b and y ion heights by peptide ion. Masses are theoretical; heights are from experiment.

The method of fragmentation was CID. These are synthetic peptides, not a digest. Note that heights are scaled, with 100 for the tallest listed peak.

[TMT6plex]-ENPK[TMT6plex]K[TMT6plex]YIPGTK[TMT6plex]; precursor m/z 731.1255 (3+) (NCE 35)
780.990 , 100 [b7^2]
631.398 , 76 [y4]
724.447 , 25 [b6^2]
632.905 , 21 [y7^2]
642.916 , 16 [b5^2]
860.060 , 15 [y9^2]
473.256 , 8 [b2]
917.082 , 8 [y10^2]
744.482 , 7 [y5]
376.276 , 6 [y1]
907.545 , 5 [y6]
359.213 , 4 [b1]
477.323 , 3 [y2]
534.345 , 3 [y3]
908.550 , 3 [b10^2]
829.516 , 2 [b8^2]
1560.972 , 2 [b7]
464.287 , 1 [b4^2]
811.534 , 1 [y8^2]
858.027 , 1 [b9^2]
927.566 , 1 [b4]

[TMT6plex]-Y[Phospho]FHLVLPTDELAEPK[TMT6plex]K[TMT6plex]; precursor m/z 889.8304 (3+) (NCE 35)
793.464 , 100 [y10^2]
850.006 , 100 [y11^2]
830.586 , 85 [y3]
1082.564 , 77 [b6]
636.900 , 55 [y7^2]
969.480 , 52 [b5]
415.797 , 50 [y3^2]
376.276 , 35 [y1]
870.411 , 29 [b4]
757.327 , 28 [b3]
1030.666 , 28 [y5]
515.837 , 27 [y5^2]
819.413 , 22 [b11^2]
854.931 , 21 [b12^2]
762.870 , 20 [b10^2]
959.629 , 20 [y4]
956.082 , 19 [y13^2]
473.200 , 18 [b1]
1395.691 , 18 [b9]
572.379 , 17 [y6^2]
541.786 , 16 [b6^2]
1585.920 , 16 [y10]
480.318 , 15 [y4^2]
919.452 , 15 [b13^2]
485.243 , 14 [b5^2]
694.414 , 13 [y8^2]
1098.146 , 13 [y15^2]
698.349 , 12 [b9^2]
899.540 , 12 [y12^2]
379.167 , 11 [b3^2]
435.709 , 11 [b4^2]
1146.608 , 11 [b15^2]
620.268 , 10 [b2]
1272.793 , 10 [y7]
744.937 , 8 [y9^2]
1143.750 , 8 [y6]
1837.897 , 8 [b13]
733.534 , 7 [y2]
1024.611 , 6 [y14^2]
640.836 , 5 [b8^2]
967.979 , 5 [b14^2]
1488.867 , 5 [y9]
590.312 , 3 [b7^2]
1179.616 , 3 [b7]
1387.820 , 3 [y8]
1524.734 , 3 [b10]
1708.855 , 3 [b12]
1798.073 , 1 [y12]

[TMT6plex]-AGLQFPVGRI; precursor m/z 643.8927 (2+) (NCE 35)
746.440 , 100 [b5]
599.371 , 82 [b4]
578.345 , 62 [b9^2]
541.346 , 38 [y5]
986.578 , 36 [y9]
471.313 , 31 [b3]
942.561 , 31 [b7]
688.414 , 25 [y6]
816.473 , 25 [y7]
301.207 , 18 [b1]
358.229 , 18 [b2]
465.282 , 13 [y8^2]
999.582 , 13 [b8]
929.557 , 9 [y8]
271.176 , 5 [y5^2]
345.224 , 5 [y3]
444.293 , 5 [y4]
843.493 , 4 [b6]

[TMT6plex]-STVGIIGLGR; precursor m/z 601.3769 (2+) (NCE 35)
687.424 , 100 [b5]
857.529 , 68 [b7]
685.436 , 66 [y7]
800.508 , 60 [b6]
885.552 , 52 [y9]
574.340 , 46 [b4]
784.504 , 37 [y8]
1027.635 , 30 [b9]
517.318 , 28 [b3]
317.202 , 27 [b1]
970.613 , 27 [b8]
418.250 , 25 [b2]
515.330 , 25 [y5]
402.246 , 20 [y4]
628.414 , 8 [y6]
175.119 , 6 [y1]
345.224 , 4 [y3]
232.140 , 3 [y2]
343.221 , 2 [y7^2]
392.756 , 1 [y8^2]

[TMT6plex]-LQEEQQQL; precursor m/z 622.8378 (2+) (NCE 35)
857.457 , 100 [b5]
985.515 , 86 [b6]
729.398 , 57 [b4]
600.355 , 38 [b3]
260.160 , 24 [y2]
471.313 , 24 [b2]
388.219 , 14 [y3]
516.278 , 14 [y4]
343.254 , 10 [b1]
774.363 , 10 [y6]
645.320 , 5 [y5]
902.421 , 5 [y7]

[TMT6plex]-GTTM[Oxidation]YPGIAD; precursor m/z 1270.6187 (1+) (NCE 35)
1066.544 , 100 [b8]
1137.581 , 92 [b9]
799.386 , 89 [b5]
636.322 , 32 [b4]
489.287 , 19 [b3]
953.460 , 19 [b7]
472.240 , 7 [y5]
635.304 , 6 [y6]
388.239 , 3 [b2]
896.439 , 3 [b6]
984.434 , 3 [y9]

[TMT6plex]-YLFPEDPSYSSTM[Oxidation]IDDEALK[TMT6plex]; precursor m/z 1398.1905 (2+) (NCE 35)
994.508 , 100 [b6]
1367.693 , 39 [y10]
653.386 , 34 [b3]
1801.873 , 25 [y14]
506.318 , 20 [b2]
689.440 , 19 [y4]
804.466 , 14 [y5]
879.481 , 8 [b5]
560.397 , 7 [y3]
393.234 , 3 [b1]
489.360 , 3 [y2]
919.493 , 3 [y6]
1179.613 , 3 [y8]
1341.656 , 3 [b9]
1454.725 , 3 [y11]
901.440 , 2 [y14^2]
1032.578 , 2 [y7]
1428.688 , 2 [b10]
1617.788 , 2 [y12]

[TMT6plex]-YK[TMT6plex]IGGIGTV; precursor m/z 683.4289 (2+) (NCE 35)
624.889 , 100 [b8^2]
489.313 , 72 [b5^2]
545.855 , 62 [b6^2]
574.366 , 62 [b7^2]
460.802 , 19 [b4^2]
750.491 , 15 [b2]
973.624 , 13 [y8]
863.576 , 11 [b3]
616.366 , 10 [y7]
393.234 , 8 [b1]
977.618 , 8 [b5]
1090.703 , 7 [b6]
920.597 , 6 [b4]
1147.724 , 4 [b7]
487.316 , 2 [y8^2]
503.282 , 2 [y6]
446.261 , 1 [y5]

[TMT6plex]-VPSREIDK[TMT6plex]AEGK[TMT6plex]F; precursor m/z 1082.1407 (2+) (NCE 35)
1026.578 , 100 [b7]
1137.703 , 78 [y6]
918.025 , 35 [y12^2]
999.601 , 31 [b12^2]
669.424 , 10 [b4]
1583.916 , 8 [b10]
580.366 , 7 [y3]
780.445 , 7 [y5]
792.461 , 7 [b10^2]
1835.043 , 5 [y12]
626.869 , 4 [y7^2]
709.408 , 4 [y4]
820.972 , 4 [b11^2]
727.940 , 3 [b9^2]
798.467 , 3 [b5]
911.551 , 3 [b6]
329.239 , 2 [b1]
1383.836 , 2 [b8]
1454.873 , 1 [b9]
1494.857 , 1 [y9]

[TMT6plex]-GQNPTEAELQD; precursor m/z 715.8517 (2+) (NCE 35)
529.293 , 100 [b3]
856.436 , 68 [b6]
1056.516 , 43 [b8]
575.267 , 32 [y5]
1169.600 , 30 [b9]
927.473 , 18 [b7]
262.103 , 12 [y2]
375.187 , 12 [y3]
626.346 , 11 [b4]
902.410 , 9 [y8]
727.394 , 8 [b5]
415.250 , 7 [b2]
504.230 , 7 [y4]
704.310 , 5 [y6]
1016.453 , 4 [y9]
805.357 , 3 [y7]
287.192 , 1 [b1]